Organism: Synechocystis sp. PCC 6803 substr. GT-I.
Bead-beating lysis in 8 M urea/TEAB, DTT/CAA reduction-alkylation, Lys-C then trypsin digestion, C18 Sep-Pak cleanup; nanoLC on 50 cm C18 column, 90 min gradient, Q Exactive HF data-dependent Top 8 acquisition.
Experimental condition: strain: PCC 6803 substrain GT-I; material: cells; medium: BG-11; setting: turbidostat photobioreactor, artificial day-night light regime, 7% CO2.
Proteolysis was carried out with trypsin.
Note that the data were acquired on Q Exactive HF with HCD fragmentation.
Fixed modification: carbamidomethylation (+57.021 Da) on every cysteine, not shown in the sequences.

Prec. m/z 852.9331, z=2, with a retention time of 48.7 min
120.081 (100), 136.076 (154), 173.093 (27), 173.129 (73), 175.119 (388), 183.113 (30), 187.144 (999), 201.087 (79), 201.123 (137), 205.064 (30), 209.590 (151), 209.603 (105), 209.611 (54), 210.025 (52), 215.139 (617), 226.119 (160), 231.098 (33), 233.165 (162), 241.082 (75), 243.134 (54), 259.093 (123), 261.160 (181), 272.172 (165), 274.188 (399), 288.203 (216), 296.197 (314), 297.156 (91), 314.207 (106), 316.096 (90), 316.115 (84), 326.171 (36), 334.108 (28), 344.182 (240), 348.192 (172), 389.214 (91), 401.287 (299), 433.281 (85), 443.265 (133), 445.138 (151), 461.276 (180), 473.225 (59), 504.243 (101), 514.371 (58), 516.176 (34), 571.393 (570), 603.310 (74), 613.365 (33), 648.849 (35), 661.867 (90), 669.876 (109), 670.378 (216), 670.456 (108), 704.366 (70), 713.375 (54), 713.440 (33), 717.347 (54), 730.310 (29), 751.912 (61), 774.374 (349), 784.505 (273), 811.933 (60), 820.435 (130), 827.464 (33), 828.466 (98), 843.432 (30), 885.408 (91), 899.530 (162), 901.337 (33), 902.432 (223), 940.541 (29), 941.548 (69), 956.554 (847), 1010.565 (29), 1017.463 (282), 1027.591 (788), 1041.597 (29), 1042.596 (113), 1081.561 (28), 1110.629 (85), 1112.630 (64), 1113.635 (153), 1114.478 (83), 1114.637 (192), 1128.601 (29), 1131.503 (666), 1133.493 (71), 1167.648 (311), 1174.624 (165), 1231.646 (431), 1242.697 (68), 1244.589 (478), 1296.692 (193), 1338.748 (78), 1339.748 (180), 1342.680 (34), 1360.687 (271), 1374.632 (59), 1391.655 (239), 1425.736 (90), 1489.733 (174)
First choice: ISIFLNDQGNVDDVR
Confidence in the match: very strong
Matched intensity: 30%
Bond coverage: 13 of 14
Protein: Hydrogenase large subunit (hoxH, P74018)
Neutral mass: 1703.852 Da
Residues whose order the peaks leave open: I1-S2
Explained peaks: {"immonium F": 120.081, "a(2)": 173.129, "y(1)": 175.119, "b(2)-H2O": 183.113, "b(2)": 201.123, "y(2)": 274.188, "b(3)-H2O": 296.197, "b(3)": 314.207, "int. SIF": 348.192, "y(3)": 389.214, "a(4)": 433.281, "b(4)-H2O": 443.265, "b(4)": 461.276, "y(4)": 504.243, "y(5)": 603.310, "y(6)": 717.347, "y(7)": 774.374, "y(8)-NH3": 885.408, "y(8)": 902.432, "y(9)": 1017.463, "y(10)-NH3": 1114.478, "y(10)": 1131.503, "y(11)": 1244.589, "y(12)-NH3": 1374.632, "y(12)": 1391.655}
Likely also present: TLEEGM(+15.99)AGDNVGLLLR, charge 2, m/z 852.43; its peaks: b(2) 215.139, y(2) 288.203, b(3) 344.182, y(3) 401.287, b(4) 473.225, y(4) 514.371, y(5) 571.393, y(7) 784.505, y(8) 899.530, y(9) 956.554, y(10) 1027.591, y(11) 1174.624, y(12) 1231.646, y(13) 1360.687, y(14) 1489.733